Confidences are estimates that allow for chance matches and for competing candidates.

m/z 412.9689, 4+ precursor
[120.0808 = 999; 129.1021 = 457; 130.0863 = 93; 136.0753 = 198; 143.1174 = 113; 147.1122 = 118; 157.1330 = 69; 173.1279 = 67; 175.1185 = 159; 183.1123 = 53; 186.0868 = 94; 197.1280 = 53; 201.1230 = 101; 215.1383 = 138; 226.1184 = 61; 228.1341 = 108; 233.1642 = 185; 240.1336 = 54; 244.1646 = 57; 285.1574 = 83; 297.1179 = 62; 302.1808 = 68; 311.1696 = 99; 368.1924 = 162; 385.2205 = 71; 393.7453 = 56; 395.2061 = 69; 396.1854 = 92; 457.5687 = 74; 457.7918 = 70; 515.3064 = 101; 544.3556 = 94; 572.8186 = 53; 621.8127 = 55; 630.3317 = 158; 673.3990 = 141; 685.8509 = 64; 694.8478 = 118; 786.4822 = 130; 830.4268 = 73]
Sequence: FLEDDDKLEQIRK
Confidence: 0.99
Mods: none
Calculated mass: 1647.8468 Da
Intensity explained: 57%
Protein: Tryptophan--tRNA ligase, cytoplasmic (WARS1, P23381)
Organism: Homo sapiens
Residues the ladder does not order: F1-L2, Q10-R12
Fragment assignments: 120.0808: immonium F, 129.1021: y1-H2O, 233.1642: a2, 630.3317: y10(2+), 673.3990: y5, 786.4822: y6, 147.1122: y1, 694.8478: y11(2+), 515.3064: y8(2+), 544.3556: y4, 130.0863: y1-NH3, 457.7918: y7(2+), 685.8509: y11-H2O(2+), 393.7453: y6(2+), 621.8127: y10-NH3(2+), 572.8186: y9(2+)

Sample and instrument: Organism: Homo sapiens. Recorded for this sample: material: lung tissue; clinical group: lung adenocarcinoma tumor; method: nanoLC-MS/MS, Q Exactive Plus, data-dependent, label-free. Fragmentation was carried out by HCD.